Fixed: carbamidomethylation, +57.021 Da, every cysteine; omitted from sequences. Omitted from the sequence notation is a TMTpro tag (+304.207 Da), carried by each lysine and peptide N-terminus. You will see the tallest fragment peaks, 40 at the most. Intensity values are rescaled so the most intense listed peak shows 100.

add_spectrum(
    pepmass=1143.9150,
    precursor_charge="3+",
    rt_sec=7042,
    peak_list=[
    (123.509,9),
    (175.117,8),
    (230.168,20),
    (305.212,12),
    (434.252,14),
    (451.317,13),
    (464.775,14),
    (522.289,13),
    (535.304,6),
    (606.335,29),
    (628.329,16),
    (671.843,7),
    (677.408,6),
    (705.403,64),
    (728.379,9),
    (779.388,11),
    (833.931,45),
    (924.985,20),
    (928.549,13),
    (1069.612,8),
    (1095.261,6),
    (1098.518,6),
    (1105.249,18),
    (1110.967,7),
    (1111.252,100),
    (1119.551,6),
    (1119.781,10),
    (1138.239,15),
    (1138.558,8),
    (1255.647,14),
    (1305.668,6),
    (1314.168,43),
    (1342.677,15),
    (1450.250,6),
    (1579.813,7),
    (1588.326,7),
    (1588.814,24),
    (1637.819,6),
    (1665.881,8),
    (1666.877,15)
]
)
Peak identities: y1 175.117, cleaved tag 305.212, b1 434.252, y5^2 464.775, y6^2 522.289, b2 535.304, b3 606.335, y8^2 628.329, y9^2 671.843, a4 677.408, b4 705.403, y10^2 728.379, y12^2 833.931, y14-H3PO4^2 924.985, y5 928.549, b8 1069.612, p-H3PO4^3 1111.252, p-NH3^3 1138.239, y8 1255.647, y22-H3PO4^2 1314.168, y9 1342.677, b14-H3PO4 1665.881, b14-H3PO4 iso1 1666.877
Proposed peptides:
  ETAVPGPLGIEDIS[Phospho]PNLSPDDKSFSR	99%
Modifications: phosphorylation on S14 | Chemical formula: C135[13C]14H240N33[15N]4O52P | Precursor mass error: -3.8 ppm | Explained intensity: 74% | Backbone bonds with an ion: 12 of 25 | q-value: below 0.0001 | Protein's organism: Homo sapiens | Neutral mass: 3428.723 Da | Order not fixed by the main ion series: P5-L8, G9-S14, P15-N16, P19-D20, K22-S25

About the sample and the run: Organisms in this study: Homo sapiens and Bos taurus. Conditions of this sample: strain: Expi293; material: cell line tryptic peptides; treatment: pooled quench conditions; extract: phosphopeptide enriched (Zr IMAC); pooled channels: Tris, hydroxylamine, methylamine quench. Cleaved with trypsin. Spectra were acquired by HCD fragmentation; the instrument was Orbitrap Ascend.